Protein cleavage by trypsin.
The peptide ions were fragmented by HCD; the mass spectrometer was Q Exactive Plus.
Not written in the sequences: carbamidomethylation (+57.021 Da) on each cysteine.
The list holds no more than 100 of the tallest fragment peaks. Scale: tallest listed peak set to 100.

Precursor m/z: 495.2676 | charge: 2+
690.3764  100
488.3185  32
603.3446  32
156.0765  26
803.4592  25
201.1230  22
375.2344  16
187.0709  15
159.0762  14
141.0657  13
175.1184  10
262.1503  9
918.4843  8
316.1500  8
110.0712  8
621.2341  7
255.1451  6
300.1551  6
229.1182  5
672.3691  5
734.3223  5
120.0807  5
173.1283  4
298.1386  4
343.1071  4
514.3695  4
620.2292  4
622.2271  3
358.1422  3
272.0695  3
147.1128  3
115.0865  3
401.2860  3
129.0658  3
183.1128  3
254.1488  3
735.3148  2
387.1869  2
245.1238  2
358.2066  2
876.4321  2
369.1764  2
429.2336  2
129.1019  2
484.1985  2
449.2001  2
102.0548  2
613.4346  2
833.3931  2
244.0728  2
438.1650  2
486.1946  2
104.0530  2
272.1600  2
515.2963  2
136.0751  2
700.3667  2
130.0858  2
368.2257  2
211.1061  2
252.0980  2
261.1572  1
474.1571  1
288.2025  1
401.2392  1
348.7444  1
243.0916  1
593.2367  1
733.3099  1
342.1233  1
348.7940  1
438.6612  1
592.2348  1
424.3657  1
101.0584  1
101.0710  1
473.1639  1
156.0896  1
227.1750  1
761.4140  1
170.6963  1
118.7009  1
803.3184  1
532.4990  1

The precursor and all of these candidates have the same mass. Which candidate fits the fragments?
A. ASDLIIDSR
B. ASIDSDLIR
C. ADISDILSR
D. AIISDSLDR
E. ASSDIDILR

Answer: C (ADISDILSR). The number of matched b and y ions is 6 for A, 8 for B, 11 for C, 2 for D and 5 for E.

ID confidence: 0.99
Fragment matches:
mz,ion
159.0762,a2
173.1283,internal IS-CO
175.1184,y1
183.1128,internal IS-H2O
187.0709,b2
201.1230,internal IS
227.1750,internal IL
229.1182,internal DI
245.1238,y2-NH3
262.1503,y2
272.1600,a3
298.1386,internal DIS-H2O
300.1551,b3
316.1500,internal DIS
358.2066,y3-NH3
369.1764,b4-H2O
375.2344,y3
387.1869,b4
429.2336,internal ISDI
484.1985,b5-H2O
488.3185,y4
603.3446,y5
672.3691,y6-H2O
690.3764,y6
803.4592,y7
918.4843,y8